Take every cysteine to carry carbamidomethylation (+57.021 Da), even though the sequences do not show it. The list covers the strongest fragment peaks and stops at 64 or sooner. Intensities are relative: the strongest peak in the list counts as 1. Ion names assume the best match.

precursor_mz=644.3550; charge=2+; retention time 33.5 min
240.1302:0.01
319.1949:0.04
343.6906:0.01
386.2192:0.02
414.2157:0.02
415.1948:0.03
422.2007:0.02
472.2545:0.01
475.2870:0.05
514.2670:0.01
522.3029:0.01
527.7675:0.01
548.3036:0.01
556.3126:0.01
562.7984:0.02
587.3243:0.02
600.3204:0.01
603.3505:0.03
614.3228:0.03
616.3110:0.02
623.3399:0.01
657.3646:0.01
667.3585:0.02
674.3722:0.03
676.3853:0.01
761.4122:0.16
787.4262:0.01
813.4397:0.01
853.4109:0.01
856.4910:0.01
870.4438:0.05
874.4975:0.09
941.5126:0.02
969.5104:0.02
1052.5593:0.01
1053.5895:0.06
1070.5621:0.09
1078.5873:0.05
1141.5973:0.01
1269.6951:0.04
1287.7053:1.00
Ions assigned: nothing assigned
Possible peptides: no peptide assigned

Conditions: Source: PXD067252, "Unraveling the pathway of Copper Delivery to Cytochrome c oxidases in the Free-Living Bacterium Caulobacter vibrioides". Origin (species): Caulobacter vibrioides NA1000. Sample details: strain: NA1000; material: whole cells. Enzymatic digestion was performed using trypsin. The mass spectrometer used for acquisition was timsTOF Pro.